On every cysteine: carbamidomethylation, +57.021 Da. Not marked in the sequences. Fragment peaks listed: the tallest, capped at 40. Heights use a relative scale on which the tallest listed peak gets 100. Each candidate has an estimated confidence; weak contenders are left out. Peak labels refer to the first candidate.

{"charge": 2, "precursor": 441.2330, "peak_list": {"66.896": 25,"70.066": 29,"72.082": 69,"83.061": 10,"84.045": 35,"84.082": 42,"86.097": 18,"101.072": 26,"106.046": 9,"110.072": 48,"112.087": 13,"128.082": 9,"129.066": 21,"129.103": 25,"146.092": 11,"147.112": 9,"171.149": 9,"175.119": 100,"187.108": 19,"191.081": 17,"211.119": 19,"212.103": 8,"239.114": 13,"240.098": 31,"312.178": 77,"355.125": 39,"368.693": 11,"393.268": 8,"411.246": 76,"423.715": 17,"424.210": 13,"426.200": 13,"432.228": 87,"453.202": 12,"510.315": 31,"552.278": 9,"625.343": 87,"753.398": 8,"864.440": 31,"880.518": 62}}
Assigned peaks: 72.08 imm(V) | 84.05 imm(Q-NH3) | 101.07 a1 | 110.07 imm(H) | 112.09 imm(R-NH3) | 175.12 y1 | 239.11 b2-H2O | 240.10 b2-NH3 | 312.18 y2 | 355.13 b3-NH3 | 368.69 y6-NH3^2 | 411.25 y3 | 432.23 parent-H2O^2 | 510.32 y4 | 552.28 b5-H2O | 625.34 y5 | 753.40 y6
Proposed peptide: QQDVVHR, 99%
Chemical formula: C36H60N14O12; Calculated monoisotopic mass: 880.4515 Da; Explained intensity: 64%; Backbone bonds with an ion: 6 of 6; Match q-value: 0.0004; From protein: DUF4191 domain-containing protein (SRIMR7_30015, A0ABY3Z7V4); Residues: 121-127; Neutral mass: 880.451 Da; Residues whose order the peaks leave open: none

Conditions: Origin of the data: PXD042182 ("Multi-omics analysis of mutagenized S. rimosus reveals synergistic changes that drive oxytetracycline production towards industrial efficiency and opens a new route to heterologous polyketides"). The sample comes from Streptomyces rimosus subsp. rimosus. Recorded for this sample: material: cells. The digesting enzyme was trypsin. Tandem mass spectra were obtained on Q Exactive HF. Where isotope peaks gave a fragment's charge, it was converted to its singly charged m/z.